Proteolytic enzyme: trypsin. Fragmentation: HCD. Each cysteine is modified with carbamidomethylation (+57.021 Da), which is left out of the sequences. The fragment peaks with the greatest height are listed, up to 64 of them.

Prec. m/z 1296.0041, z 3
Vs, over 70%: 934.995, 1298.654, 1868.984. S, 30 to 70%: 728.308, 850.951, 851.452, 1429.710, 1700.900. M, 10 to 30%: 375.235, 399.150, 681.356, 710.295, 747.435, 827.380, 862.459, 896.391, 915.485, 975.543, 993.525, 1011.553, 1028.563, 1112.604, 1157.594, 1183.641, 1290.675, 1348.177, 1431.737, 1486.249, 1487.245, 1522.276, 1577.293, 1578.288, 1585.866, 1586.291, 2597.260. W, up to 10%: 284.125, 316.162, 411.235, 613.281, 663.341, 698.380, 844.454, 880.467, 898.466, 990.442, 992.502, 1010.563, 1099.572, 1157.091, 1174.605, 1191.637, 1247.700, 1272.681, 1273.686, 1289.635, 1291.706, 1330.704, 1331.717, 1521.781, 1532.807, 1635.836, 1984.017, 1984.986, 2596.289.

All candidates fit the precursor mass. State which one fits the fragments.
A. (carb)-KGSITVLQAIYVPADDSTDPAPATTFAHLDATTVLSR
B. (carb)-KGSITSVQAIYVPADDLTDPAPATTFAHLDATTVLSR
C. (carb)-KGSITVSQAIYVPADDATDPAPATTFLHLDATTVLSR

B, (carb)-KGSITSVQAIYVPADDLTDPAPATTFAHLDATTVLSR. b and y ions matched in the spectrum: 16 for A, 28 for B and 18 for C.

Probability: 99%
Interpreted peaks:
int(PAD)	284.13
b3	316.16
y3	375.24
int(PADD)	399.15
b4-H2O	411.24
int(PADDLT)	613.28
b7-H2O	698.38
y7	747.44
b8	844.45
y16^2	850.95
y16^2 M+1	851.45
y8	862.46
b9-NH3	898.47
b9	915.49
y18^2	935.00
y9	975.54
y19^2	992.50
b10-H2O	1010.56
b10-NH3	1011.55
b10	1028.56
y21^2	1099.57
y10	1112.60
y22^2	1157.09
y22^2 M+1	1157.59
b11-NH3	1174.61
y11	1183.64
b11	1191.64
b12-H2O	1272.68
b12-NH3	1273.69
y25-H2O^2	1289.64
y25^2	1298.65
y12	1330.70
y12 M+1	1331.72
y26^2	1348.18
y27^2	1429.71
y13	1431.74
y28^2	1486.25
y29^2	1521.78
y29^2 M+1	1522.28
y14	1532.81
y30-NH3^2	1577.29
y16	1700.90
y18	1868.98
y19	1984.02
y25	2596.29